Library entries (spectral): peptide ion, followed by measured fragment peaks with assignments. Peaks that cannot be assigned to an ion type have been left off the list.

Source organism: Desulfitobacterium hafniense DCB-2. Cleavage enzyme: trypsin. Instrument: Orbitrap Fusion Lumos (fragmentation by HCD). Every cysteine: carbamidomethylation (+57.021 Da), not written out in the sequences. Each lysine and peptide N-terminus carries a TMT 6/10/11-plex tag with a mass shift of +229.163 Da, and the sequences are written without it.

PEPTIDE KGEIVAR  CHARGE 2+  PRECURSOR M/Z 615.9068
158.094: 12 [y1-NH3]
175.121: 100 [y1]
229.132: 11 [y2-NH3]
230.172: 61 [cleaved tag]
246.158: 13 [y2]
443.797: 44 [b4^2+]
458.313: 38 [y4]
493.331: 37 [b5^2+]
528.850: 16 [b6^2+]
587.435: 13 [b1]
607.393: 66 [parent-NH3^2+]
644.378: 21 [y6]
745.505: 21 [a3]
773.500: 51 [b3]
858.589: 18 [a4]
886.584: 35 [b4]
957.660: 13 [a5]
985.653: 31 [b5]
Reliability: good

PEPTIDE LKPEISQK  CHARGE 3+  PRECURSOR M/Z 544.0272
230.172: 100 [cleaved tag]
315.263: 13 [a1]
343.258: 16 [b1]
350.764: 14 [b2^2+]
376.280: 23 [y1]
463.813: 26 [b4^2+]
504.340: 10 [y2]
563.873: 6 [b6^2+]
591.373: 28 [y3]
644.413: 11 [y7^2+]
644.914: 11 [y7^2+ M+1]
700.521: 8 [b2]
704.458: 14 [y4]
926.618: 7 [b4]
930.556: 48 [y6]
Reliability: firm